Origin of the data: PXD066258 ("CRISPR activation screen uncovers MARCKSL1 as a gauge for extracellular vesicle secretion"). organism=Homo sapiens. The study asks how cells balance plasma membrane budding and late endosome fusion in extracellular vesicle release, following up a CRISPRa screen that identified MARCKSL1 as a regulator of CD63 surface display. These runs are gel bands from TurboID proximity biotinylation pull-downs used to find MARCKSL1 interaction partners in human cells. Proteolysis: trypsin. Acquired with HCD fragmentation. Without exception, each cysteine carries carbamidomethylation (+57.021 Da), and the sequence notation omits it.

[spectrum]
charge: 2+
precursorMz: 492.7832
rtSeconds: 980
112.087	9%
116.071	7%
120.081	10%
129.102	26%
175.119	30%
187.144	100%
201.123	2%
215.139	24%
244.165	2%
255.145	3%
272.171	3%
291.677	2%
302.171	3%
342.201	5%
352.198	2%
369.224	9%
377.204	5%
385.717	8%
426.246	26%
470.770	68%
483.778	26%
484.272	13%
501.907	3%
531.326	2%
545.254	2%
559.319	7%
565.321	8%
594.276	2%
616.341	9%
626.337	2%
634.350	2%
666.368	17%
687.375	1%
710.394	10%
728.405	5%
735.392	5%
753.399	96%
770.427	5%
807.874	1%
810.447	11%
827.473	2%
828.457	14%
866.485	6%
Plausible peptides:
1. TLSTRGPPR (very high)
PTMs: none
Chemical formula: C41H73N15O13
Precursor error: +0.6 ppm
Intensity explained: 73%
Bond coverage: 7 of 8
Protein match: Eukaryotic translation initiation factor 4 gamma 1 (EIF4G1, Q04637)
Residues: 677-685
Species: Homo sapiens
Marked peaks: 175.119 (y1), 272.171 (y2), 369.224 (y3), 426.246 (y4), 291.677 (y5++), 342.201 (y6++), 770.427 (y7), 385.717 (y7++), 215.139 (b2), 302.171 (b3), 559.319 (b5), 616.341 (b6), 810.447 (b8), 255.145 (y2-NH3), 352.198 (y3-NH3), 565.321 (y5-NH3), 666.368 (y6-NH3), 753.399 (y7-NH3), 377.204 (y7-NH3++), 866.485 (y8-NH3), 187.144 (a2), 531.326 (a5), 483.778 (parent-H2O++), 484.272 (parent-NH3++), 201.123 (int LS), 112.087 (immonium R-NH3)